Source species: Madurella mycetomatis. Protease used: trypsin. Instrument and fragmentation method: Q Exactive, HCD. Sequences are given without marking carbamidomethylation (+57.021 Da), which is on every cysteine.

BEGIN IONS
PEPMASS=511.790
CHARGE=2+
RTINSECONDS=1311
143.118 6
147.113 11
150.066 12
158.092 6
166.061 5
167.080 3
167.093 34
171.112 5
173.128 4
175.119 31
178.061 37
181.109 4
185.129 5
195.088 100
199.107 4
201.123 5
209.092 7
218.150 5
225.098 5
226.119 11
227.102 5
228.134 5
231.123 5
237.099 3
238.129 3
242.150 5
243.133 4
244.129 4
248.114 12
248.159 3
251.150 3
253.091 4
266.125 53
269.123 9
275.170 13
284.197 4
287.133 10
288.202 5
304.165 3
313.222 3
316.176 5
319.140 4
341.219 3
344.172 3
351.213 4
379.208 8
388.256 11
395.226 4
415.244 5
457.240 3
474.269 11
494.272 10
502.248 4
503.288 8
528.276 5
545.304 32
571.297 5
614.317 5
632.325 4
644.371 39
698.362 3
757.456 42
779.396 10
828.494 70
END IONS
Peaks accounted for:
y1+ +R: 175.119
y2+ +E: 304.165
y4+ +GI: 474.269
y5+ +A: 545.304
y6+ +V: 644.371
y7+ +L: 757.456
y8+ +A: 828.494
b2+ +GH: 195.088
b3+ +A: 266.125
b4+ +L: 379.208
y1-NH3+: 158.092
y2-NH3+: 287.133
y4-NH3+: 457.240
y5-NH3+: 528.276
b3-H2O+: 248.114
a2+: 167.093
a3+: 238.129
a4+: 351.213
internal VA-CO: 143.118
internal VA: 171.112
internal AL: 185.129
internal VAG: 228.134
internal AGI: 242.150
internal IE: 243.133
internal ALV: 284.197
internal LVAG: 341.219
Top candidate: GHALVAGIER
ID confidence: 0.99
Modifications: none
Elemental formula: C44H75N15O13
Bonds covered: 7 of 9
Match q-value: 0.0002
Protein match: 60S ribosomal protein L27 (MMYC01_205423, A0A175W1R3)
Residues: 38-47
Protein's organism: Madurella mycetomatis
Precursor neutral mass: 1021.565 Da
Specificity: one end was not made by the enzyme
Stretches of unproven order: G1-H2, G7-I8